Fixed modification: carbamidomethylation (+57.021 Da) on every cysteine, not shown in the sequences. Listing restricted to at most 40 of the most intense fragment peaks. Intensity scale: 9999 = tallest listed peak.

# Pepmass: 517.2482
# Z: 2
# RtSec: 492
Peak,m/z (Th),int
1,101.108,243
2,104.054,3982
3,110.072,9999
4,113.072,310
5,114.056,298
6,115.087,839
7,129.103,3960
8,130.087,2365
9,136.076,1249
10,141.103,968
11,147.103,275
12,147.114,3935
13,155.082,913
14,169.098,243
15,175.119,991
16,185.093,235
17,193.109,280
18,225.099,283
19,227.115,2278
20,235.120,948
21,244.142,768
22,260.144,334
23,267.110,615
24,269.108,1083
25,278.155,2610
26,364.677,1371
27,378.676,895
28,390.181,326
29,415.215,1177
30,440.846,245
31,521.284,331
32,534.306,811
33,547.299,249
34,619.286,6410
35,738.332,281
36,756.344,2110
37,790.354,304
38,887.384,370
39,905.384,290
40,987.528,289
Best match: SRYPDHMK
Estimated probability: 95%
Monoisotopic mass: 1032.4811 Da | Mass error: +0.7 ppm | Share of listed intensity explained: 81% | Cleavages seen: 4 of 7 | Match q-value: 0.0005 | Source protein: Green fluorescent protein (GFP, P42212) | Protein positions: 72-79 | Taxon: Aequorea victoria | Peptide ends: one end was not made by the enzyme
Matched peaks: Imm-K 101.108; Imm-M 104.054; Imm-H 110.072; y1-H2O 129.103; y1-NH3 130.087; Imm-Y 136.076; y1 147.114; b2-NH3 227.115; b2 244.142; y2-H2O 260.144; HM internal 269.108; y2 278.155; b6++ 378.676; b3-NH3 390.181; y3 415.215; b5 619.286; b6-H2O 738.332; b6 756.344; y6 790.354; b7 887.384

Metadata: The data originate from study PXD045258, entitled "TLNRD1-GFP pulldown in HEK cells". Species sampled: Homo sapiens. Recorded for this sample: strain: HEK293T; material: cell lysate; genotype: transient expression of GFP; treatment: GFP bait (control); medium: DMEM with 10% fetal bovine serum; extract: GFP-Trap pulldown. The enzyme used for digestion was trypsin. Which instrument and fragmentation? Orbitrap Fusion Lumos and HCD.